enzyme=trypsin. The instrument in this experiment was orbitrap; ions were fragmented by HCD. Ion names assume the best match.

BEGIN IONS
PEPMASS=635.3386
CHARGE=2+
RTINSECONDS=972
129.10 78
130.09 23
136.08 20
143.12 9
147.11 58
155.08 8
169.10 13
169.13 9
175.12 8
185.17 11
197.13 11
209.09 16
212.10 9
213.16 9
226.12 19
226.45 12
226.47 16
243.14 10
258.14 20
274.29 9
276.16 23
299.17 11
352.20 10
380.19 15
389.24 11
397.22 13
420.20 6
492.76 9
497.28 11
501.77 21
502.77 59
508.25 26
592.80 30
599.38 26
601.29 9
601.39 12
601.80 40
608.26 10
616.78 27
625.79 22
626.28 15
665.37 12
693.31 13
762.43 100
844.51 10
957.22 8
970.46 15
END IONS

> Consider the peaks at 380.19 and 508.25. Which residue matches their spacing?
Gap 128.06: glutamine (Q), residue mass 128.06.

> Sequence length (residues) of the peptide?
13 residues.

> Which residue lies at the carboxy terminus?
R (arginine).

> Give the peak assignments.
155.08 → b2
175.12 → y1
212.10 → b3
226.12 → internal GPA
352.20 → a5
380.19 → b5
497.28 → y4
508.25 → b6
665.37 → y6
762.43 → y7

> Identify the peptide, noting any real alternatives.
1) PGGPAQPPAPPQR (99%)

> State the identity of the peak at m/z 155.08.
What appears at m/z 155.08 is b2, namely the first 2 residues (PG), charge 1+.

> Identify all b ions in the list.
b2, b3, b5 and b6.

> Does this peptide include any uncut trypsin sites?
No site was missed.

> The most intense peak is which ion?
The signal at m/z 762.43 corresponds to y7, namely the last 7 residues (PPAPPQR), charge 1+.